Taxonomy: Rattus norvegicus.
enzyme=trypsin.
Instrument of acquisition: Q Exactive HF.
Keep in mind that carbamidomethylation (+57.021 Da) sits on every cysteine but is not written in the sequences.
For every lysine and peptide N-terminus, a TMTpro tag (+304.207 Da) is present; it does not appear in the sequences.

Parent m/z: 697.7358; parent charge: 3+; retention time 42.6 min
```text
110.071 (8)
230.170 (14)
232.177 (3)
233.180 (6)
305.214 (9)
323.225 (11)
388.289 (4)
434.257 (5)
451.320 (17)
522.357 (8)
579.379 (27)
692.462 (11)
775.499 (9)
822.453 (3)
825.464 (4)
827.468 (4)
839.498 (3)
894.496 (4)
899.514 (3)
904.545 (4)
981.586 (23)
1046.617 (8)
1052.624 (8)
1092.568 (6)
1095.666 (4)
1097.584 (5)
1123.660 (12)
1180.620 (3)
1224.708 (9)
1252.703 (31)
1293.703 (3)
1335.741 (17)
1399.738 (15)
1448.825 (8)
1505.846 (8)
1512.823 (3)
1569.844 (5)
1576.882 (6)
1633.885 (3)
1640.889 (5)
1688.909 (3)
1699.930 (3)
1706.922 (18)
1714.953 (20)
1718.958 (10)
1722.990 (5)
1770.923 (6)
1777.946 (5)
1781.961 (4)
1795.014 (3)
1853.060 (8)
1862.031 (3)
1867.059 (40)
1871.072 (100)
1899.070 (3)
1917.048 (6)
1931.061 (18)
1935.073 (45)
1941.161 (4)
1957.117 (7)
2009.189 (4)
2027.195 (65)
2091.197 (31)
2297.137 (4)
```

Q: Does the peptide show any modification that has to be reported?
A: Yes (oxidation on M7).

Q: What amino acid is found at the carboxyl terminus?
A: Lysine (K).

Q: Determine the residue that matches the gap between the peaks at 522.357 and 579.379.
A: The residue matching the gap of 57.022 is glycine (G), residue mass 57.021.

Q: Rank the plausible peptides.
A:
1) EKDAAEM(ox)LGAK [0.99]

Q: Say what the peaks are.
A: 305.214: whole tag | 434.257: b1 | 451.320: y1 | 522.357: y2 | 579.379: y3 | 692.462: y4 | 775.499: y5-CH4SO | 839.498: y5 | 904.545: y6-CH4SO | 981.586: b3 | 1046.617: y8-CH4SO | 1052.624: b4 | 1095.666: a5 | 1123.660: b5 | 1224.708: a6 | 1252.703: b6 | 1335.741: b7-CH4SO | 1399.738: b7 | 1448.825: b8-CH4SO | 1505.846: b9-CH4SO | 1512.823: b8 | 1569.844: b9 | 1576.882: b10-CH4SO | 1640.889: b10 | 2091.197: prec

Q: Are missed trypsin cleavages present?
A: Yes: after K2 (1 in all).

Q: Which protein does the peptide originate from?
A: Kinesin-like protein (Kif3b, A0ABK0LAF7), residues 456 to 466.

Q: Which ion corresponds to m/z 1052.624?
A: The ion b4 gives the peak at m/z 1052.624; it corresponds to the first 4 residues (EKDA), charge 1+.

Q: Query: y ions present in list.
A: y1, y2, y3, y4 and y5.